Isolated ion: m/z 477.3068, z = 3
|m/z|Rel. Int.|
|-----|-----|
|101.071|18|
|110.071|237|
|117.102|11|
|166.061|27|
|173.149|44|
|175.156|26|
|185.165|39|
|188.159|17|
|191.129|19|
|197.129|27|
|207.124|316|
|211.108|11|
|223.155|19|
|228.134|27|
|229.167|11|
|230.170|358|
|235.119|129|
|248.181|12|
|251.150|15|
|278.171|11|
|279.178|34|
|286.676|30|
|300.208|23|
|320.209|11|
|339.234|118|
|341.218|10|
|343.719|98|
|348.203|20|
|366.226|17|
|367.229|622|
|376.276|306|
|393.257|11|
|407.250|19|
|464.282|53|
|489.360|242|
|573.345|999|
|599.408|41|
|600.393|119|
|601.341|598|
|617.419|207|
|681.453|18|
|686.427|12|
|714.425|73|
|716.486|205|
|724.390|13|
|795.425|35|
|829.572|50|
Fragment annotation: imm Q 101.071, imm H 110.071, int(PH-CO) 207.124, int(HI-CO) 223.155, int(VQ) 228.134, intact tag 230.170, int(PH) 235.119, int(HI) 251.150, a1 339.234, int(IVQ) 341.218, int(PHI) 348.203, b1 367.229, y1 376.276, b5++ 407.250, b2 464.282, y2 489.360, a3 573.345, y3-H2O 599.408, y3-NH3 600.393, b3 601.341, y3 617.419, a4 686.427, b4 714.425, y4 716.486, y5 829.572
Shortlist:
#1 (tmt)-HPHIVQLK(tmt) - 99%
PTMs: a TMT 6/10/11-plex tag on the N-terminus and a TMT 6/10/11-plex tag on K8
Calculated monoisotopic mass: 1428.8971 Da
Share of listed intensity explained: 90%
Bonds covered: 7 of 7
Protein match: Serine/threonine-protein kinase ULK3 (ULK3, Q6PHR2)
Species: Homo sapiens
Observed mass: 1428.899 Da
Order not shown by the fragments: none

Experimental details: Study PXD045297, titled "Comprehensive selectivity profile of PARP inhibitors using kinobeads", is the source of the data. The analysed material came from Homo sapiens. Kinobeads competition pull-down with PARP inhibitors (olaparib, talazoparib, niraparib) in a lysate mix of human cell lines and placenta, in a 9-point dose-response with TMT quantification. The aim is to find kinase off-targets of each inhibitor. Conditions of this sample: material: lysate mix of HEK293, K-562, HepG2 cells and placenta; method: kinobeads pull-down, TMT labelled. Peptides were produced with trypsin as the protease.